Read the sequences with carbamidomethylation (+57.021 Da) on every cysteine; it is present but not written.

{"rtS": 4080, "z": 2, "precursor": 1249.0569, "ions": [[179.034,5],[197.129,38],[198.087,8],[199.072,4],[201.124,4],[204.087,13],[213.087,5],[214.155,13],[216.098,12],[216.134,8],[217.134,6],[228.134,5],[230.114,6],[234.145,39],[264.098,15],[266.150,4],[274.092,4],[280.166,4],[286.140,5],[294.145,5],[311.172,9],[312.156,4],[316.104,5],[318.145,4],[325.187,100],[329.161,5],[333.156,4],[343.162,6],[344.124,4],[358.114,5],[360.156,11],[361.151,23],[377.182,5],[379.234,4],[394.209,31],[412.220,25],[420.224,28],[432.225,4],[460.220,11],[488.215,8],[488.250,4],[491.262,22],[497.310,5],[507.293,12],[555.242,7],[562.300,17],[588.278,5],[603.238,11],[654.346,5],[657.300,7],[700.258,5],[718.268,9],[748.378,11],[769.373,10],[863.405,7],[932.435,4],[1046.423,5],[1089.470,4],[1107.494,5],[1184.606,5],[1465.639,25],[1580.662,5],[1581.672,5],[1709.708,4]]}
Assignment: (carb)-GYPVQSIEDPFDQDDWAAWSK 90%
Elemental formula: C113H153N27O38; Calculated monoisotopic mass: 2496.0870 Da; Error: +4.9 ppm; Share of listed intensity explained: 60%; Residues the ladder does not order: G1-Y2, S6-I7, P10-D14, S20-K21
Marked peaks: 325.187: PVQ internal; 234.145: y2+; 420.224: y3+; 412.220: PVQS internal; 1465.639: y12+; 361.151: b3+; 491.262: y4+; 562.300: y5+; 264.098: b2+; 360.156: DPF internal; 748.378: y6+; 603.238: PFDQD internal; 460.220: b4+; 718.268: PFDQDD internal; 216.134: y2-H2O+; 488.215: PFDQ internal; 657.300: b6-H2O+; 863.405: y7+; 1581.672: y13+ 13C; 329.161: WAA internal; 654.346: PVQSIE internal; 588.278: b5+; 1580.662: y13+; 1089.470: y9-NH3+; 333.156: a3+; 488.250: YPVQ internal; 432.225: a4+; 1709.708: y14+

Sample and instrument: Peptides were produced with trypsin as the protease. These are HCD spectra acquired on Q Exactive.